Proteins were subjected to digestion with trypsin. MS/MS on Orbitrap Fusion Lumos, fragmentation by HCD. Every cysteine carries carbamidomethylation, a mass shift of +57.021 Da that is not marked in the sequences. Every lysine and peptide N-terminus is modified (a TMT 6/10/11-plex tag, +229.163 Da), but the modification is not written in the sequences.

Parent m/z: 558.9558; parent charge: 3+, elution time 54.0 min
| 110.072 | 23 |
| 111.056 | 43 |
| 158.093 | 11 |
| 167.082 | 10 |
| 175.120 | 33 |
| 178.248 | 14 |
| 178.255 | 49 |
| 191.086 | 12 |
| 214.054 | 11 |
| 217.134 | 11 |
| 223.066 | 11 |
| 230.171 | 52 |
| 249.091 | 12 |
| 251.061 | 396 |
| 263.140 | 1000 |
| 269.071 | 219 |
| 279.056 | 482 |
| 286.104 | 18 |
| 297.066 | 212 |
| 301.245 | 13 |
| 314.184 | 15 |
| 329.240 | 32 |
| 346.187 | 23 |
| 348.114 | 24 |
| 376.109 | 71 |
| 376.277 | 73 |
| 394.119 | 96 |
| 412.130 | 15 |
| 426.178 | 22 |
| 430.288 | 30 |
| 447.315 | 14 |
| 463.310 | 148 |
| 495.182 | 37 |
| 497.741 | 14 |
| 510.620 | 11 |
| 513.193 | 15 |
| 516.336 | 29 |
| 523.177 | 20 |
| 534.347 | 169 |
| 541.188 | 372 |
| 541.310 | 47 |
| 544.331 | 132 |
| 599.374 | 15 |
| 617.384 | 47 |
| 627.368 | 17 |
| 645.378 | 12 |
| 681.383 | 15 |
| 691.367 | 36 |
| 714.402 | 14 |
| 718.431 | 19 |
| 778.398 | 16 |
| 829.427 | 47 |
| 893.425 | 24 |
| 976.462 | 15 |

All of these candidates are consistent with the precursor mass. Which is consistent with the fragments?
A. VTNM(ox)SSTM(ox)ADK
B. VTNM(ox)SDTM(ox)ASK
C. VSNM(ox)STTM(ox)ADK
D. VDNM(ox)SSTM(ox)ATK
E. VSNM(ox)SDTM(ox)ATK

B, VTNM(ox)SDTM(ox)ASK.

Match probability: 99%
Marked peaks: [(534.347, "y3"), (463.310, "y2"), (544.331, "b3"), (376.277, "y1"), (230.171, "whole tag"), (829.427, "b6-CH4SO"), (617.384, "y4-CH4SO"), (691.367, "b4"), (329.240, "b1"), (430.288, "b2"), (516.336, "a3"), (893.425, "b6"), (718.431, "y5-CH4SO"), (627.368, "b4-CH4SO"), (778.398, "b5"), (976.462, "b7-H2O"), (681.383, "y4"), (714.402, "b5-CH4SO"), (301.245, "a1")]